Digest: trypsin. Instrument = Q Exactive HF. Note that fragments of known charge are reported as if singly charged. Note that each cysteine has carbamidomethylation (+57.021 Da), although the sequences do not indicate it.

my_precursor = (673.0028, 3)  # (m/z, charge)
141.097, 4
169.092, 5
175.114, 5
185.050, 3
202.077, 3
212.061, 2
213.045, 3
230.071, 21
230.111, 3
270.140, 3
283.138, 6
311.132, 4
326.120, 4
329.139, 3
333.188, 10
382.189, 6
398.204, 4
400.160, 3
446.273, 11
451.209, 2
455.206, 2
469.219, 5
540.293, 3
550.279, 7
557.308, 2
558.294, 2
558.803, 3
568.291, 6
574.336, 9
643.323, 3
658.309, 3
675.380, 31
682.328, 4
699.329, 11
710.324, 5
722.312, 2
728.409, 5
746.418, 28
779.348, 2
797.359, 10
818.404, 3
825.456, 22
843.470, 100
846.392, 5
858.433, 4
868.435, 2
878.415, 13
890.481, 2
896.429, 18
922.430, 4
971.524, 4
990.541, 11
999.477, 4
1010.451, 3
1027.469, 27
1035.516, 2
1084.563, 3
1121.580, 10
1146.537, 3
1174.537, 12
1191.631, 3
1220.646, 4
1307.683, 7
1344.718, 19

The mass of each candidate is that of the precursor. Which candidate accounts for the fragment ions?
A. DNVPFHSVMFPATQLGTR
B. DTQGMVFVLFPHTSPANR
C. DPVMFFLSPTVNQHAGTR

Result: A, DNVPFHSVMFPATQLGTR. How many b and y ions match? 15 for A, 2 for B and 1 for C.

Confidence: high
Peak labels: 843.470 [y(8)] | 675.380 [y(6)] | 746.418 [y(7)] | 1027.469 [b(9)] | 825.456 [y(8)-H2O] | 896.429 [b(8)] | 878.415 [b(8)-H2O] | 1174.537 [b(10)] | 446.273 [y(4)] | 699.329 [internal PFHSVM] | 990.541 [y(9)] | 333.188 [y(3)] | 1121.580 [y(10)] | 797.359 [b(7)] | 574.336 [y(5)] | 1307.683 [y(12)] | 568.291 [internal PFHSV] | 382.189 [internal PFH] | 469.219 [internal PFHS] | 710.324 [b(6)] | 728.409 [y(7)-H2O] | 682.328 [a(6)] | 999.477 [a(9)] | 1220.646 [y(11)] | 398.204 [internal PATQ] | 311.132 [b(3)-H2O] | 1146.537 [a(10)] | 1010.451 [b(9)-NH3] | 455.206 [internal HSVM] | 557.308 [y(5)-NH3] | 868.435 [a(8)] | 779.348 [b(7)-H2O]